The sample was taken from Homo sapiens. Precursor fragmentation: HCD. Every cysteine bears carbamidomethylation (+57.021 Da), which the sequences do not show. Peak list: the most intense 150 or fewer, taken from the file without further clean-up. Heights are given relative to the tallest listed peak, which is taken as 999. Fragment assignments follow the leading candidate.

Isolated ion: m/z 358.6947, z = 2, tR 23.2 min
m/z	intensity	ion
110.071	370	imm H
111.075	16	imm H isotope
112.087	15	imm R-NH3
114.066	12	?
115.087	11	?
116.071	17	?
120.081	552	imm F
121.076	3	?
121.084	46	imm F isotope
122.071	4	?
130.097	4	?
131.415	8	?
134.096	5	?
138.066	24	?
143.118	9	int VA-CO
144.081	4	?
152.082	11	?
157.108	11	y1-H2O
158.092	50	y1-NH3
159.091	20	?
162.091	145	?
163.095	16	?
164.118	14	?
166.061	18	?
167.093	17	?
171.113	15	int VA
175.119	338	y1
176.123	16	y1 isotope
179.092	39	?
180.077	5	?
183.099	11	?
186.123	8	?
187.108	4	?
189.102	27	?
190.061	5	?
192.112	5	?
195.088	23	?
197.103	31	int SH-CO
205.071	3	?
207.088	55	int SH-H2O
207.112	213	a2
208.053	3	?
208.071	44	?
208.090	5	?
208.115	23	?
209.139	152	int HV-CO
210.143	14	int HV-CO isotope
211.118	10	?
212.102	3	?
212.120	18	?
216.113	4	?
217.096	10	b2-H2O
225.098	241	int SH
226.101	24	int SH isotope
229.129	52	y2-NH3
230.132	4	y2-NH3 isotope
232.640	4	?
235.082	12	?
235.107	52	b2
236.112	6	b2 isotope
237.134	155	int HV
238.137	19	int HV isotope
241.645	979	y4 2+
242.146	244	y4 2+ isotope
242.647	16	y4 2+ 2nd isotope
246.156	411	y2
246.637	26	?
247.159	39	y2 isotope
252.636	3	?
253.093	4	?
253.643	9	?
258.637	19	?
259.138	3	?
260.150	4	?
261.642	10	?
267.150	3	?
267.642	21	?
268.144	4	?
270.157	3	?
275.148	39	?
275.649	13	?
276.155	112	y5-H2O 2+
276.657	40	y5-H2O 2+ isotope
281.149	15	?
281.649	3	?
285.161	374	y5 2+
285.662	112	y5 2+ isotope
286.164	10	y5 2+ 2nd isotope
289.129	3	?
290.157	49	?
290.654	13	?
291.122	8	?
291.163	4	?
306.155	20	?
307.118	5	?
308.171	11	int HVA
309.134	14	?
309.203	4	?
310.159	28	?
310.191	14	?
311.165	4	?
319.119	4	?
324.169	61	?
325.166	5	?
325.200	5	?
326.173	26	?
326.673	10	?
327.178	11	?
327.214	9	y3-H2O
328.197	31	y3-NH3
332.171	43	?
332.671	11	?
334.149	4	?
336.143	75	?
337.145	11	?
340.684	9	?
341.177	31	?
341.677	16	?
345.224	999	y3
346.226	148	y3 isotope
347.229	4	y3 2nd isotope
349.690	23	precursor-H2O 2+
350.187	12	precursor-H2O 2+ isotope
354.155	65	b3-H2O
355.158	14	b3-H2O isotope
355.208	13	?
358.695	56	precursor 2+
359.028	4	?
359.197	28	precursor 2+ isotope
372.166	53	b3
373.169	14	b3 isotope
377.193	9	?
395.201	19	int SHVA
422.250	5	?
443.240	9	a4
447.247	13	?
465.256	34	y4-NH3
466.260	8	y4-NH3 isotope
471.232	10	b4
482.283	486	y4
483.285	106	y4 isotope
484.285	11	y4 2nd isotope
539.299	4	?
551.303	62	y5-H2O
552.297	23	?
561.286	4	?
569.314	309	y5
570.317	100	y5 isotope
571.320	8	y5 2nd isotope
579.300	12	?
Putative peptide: FSHVAR
Posterior probability: 98%
Molecular formula: C32H49N11O8
Error: -2.4 ppm
Share of listed intensity explained: 85%
Bonds covered: 5 of 5
From protein: Regulation of nuclear pre-mRNA domain-containing protein 1B (RPRD1B, Q9NQG5)
Position in protein: 89-94
Organism: Homo sapiens
Stretches of unproven order: none